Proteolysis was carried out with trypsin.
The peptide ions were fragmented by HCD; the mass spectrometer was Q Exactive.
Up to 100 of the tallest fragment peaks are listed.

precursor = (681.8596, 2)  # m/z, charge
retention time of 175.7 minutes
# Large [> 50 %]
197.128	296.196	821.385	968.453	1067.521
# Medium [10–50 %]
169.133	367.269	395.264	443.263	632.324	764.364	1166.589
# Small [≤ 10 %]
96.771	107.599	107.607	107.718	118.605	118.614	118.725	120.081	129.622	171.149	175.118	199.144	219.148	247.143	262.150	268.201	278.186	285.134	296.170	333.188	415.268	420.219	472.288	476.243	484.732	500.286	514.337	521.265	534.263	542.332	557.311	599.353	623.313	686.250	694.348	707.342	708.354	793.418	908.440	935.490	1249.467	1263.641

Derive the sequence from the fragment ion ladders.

The precursor at m/z 681.8596 with charge 2+ has a neutral mass of 1361.705 Da.

y series, read from the C-terminus, beginning at water plus a proton (19.018):
y1 175.118: +156.100 = R
y2 262.150: +87.032 = S
y3 333.188: +71.038 = A
y4 420.219: +87.031 = S
y5 521.265: +101.046 = T
y6 707.342: +186.077 = W
y7 764.364: +57.022 = G
y8 821.385: +57.021 = G
y9 968.453: +147.068 = F
y10 1067.521: +99.068 = V
y11 1166.589: +99.068 = V
y12 1263.641: +97.052 = P
Between the last y ion and the whole peptide (MH+): 99.07 = V

b series (read from the N-terminus; start 1.007, a proton):
b2 197.128: +196.121 = a gap, perhaps P + V
b3 296.196: +99.068 = V
b4 395.264: +99.068 = V
b5 542.332: +147.068 = F
b6 599.353: +57.021 = G

The assignment is VPVVFGGWTSASR, and calculation gives its mass as 1361.709 Da.

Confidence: confident, 99%
Assigned peaks: 968.453 = y(9), 197.128 = b(2), 296.196 = b(3), 821.385 = y(8), 1067.521 = y(10), 169.133 = a(2), 632.324 = y(12)(2+), 395.264 = b(4), 1166.589 = y(11), 764.364 = y(7), 367.269 = a(4), 443.263 = int(PVVF), 521.265 = y(5), 120.081 = immonium F, 707.342 = y(6), 175.118 = y(1), 514.337 = a(5), 420.219 = y(4), 171.149 = int(VV-CO), 1263.641 = y(12), 542.332 = b(5), 199.144 = int(VV), 268.201 = a(3), 484.732 = y(9)(2+), 219.148 = int(VF-CO), 500.286 = int(PVVFG), 534.263 = y(10)(2+), 262.150 = y(2), 333.188 = y(3), 278.186 = b(3)-H2O, 247.143 = int(VF), 599.353 = b(6)